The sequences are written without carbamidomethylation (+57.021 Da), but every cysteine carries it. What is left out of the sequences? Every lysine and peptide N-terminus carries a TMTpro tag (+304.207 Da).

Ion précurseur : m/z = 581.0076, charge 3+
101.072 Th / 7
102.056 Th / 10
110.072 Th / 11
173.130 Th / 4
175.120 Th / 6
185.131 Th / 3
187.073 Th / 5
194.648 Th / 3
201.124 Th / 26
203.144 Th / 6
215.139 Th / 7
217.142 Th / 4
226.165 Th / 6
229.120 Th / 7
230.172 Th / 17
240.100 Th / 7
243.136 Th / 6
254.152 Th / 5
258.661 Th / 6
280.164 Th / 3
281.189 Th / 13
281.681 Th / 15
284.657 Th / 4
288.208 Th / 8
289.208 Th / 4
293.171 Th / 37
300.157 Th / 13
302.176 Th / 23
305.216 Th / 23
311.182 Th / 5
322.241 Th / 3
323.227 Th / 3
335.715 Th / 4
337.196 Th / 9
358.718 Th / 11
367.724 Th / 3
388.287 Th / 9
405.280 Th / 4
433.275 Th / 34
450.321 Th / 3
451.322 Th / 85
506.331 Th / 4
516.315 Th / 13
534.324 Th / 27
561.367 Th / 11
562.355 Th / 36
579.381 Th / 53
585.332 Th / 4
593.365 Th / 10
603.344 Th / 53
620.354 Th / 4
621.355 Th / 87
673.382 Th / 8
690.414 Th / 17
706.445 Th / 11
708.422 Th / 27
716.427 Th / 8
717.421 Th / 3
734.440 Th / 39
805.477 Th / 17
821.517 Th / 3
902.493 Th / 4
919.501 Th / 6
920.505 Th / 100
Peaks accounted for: 101.072: Imm-Q; 102.056: Imm-E; 173.130: int SL-CO; 185.131: int LA; 187.073: int AD; 201.124: int SL; 215.139: int LE-CO; 226.165: y1(2+); 229.120: int DL; 243.136: int LE; 281.681: y2-NH3(2+); 300.157: int LAD; 305.216: cleaved tag; 405.280: a1; 433.275: b1; 451.322: y1; 506.331: a2; 516.315: b2-H2O; 534.324: b2; 561.367: y2-H2O; 562.355: y2-NH3; 579.381: y2; 593.365: a3; 603.344: b3-H2O; 621.355: b3; 690.414: y3-H2O; 706.445: a4; 708.422: y3; 716.427: b4-H2O; 717.421: b4-NH3; 734.440: b4; 805.477: b5; 821.517: y4; 902.493: b6-H2O; 920.505: b6
What it could be:
1. QTSLADLEQK | 0.99
PTMs: only the fixed ones
Formula: C63[13C]14H131N15[15N]4O25
Mass error: +5.5 ppm
Intensity explained: 77%
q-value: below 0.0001
From protein: Protein bassoon (Bsn, O88737)
Protein positions: 3156-3165
Precursor neutral mass: 1740.001 Da
Order not fixed by the main ion series: none

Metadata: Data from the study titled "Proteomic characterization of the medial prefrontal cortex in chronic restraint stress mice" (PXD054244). In terms of species, the sample is from Mus musculus. Experimental condition: material: medial prefrontal cortex. Peptides were produced with trypsin as the protease. Run on Orbitrap Fusion Lumos.